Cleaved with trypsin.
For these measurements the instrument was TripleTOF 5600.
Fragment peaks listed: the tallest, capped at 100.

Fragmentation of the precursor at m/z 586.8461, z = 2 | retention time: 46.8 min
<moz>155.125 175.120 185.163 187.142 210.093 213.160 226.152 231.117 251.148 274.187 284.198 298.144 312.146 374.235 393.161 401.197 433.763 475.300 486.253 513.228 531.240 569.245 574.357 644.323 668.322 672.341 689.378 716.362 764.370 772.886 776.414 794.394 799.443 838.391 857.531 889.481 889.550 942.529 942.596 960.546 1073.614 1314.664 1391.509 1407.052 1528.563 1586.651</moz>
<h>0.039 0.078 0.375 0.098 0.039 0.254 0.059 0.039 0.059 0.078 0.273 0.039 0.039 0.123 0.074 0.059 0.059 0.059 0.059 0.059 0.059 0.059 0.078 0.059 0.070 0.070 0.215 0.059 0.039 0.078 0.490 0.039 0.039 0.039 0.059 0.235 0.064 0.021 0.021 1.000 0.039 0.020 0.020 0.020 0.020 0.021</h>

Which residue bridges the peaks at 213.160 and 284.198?
Delta = 71.038; match: alanine (A) (residue mass 71.037).

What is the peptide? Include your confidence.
{"VIAISDVTGAVK": 0.99}

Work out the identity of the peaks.
- 185.163: a2
- 213.160: b2
- 284.198: b3
- 374.235: y4
- 574.357: y6
- 689.378: y7
- 776.414: y8
- 799.443: b8
- 942.529: y10-H2O
- 960.546: y10
- 1073.614: y11

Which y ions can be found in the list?
y4, y6, y7, y8, y10 and y11.

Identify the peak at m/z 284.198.
The signal at m/z 284.198 corresponds to b3, namely the first 3 residues (VIA), charge 1+.

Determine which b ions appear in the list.
b2, b3 and b8.